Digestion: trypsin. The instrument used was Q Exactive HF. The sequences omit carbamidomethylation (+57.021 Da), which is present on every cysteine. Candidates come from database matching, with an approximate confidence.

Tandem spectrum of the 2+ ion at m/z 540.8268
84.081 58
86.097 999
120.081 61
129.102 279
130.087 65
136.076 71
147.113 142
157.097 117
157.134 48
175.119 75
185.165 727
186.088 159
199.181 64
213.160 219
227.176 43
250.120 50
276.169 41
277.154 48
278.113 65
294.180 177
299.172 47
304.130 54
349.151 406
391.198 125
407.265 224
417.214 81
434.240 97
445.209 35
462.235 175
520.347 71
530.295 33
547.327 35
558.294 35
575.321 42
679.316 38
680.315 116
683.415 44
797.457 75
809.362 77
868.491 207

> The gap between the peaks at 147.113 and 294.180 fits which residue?
A gap of 147.067 fits phenylalanine (F), residue mass 147.068.

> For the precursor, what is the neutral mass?
Mass (neutral) 1079.639 Da, computed as (m/z − 1.00728) × 2.

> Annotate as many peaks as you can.
y1 +K: 147.113
y2 +F: 294.180
y3 +L: 407.265
y4 +I: 520.347
y5 +Y: 683.415
y6 +N: 797.457
y7 +A: 868.491
b2 +VL: 213.160
y1-H2O: 129.102
y1-NH3: 130.087
y2-H2O: 276.169
y2-NH3: 277.154
a2: 185.165
int. AN: 186.088
int. IL-CO: 199.181
int. IL: 227.176
int. NY-CO: 250.120
int. NY: 278.113
int. LAN: 299.172
int. ANY: 349.151
int. NYI: 391.198
int. LANY: 462.235
imm(K-NH3): 84.081
imm(L/I): 86.097
imm(F): 120.081
imm(Y): 136.076

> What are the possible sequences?
VLANYILFK
Confidence: 99%
Other possibilities: n/a

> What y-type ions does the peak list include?
y1, y2, y3, y4, y5, y6 and y7.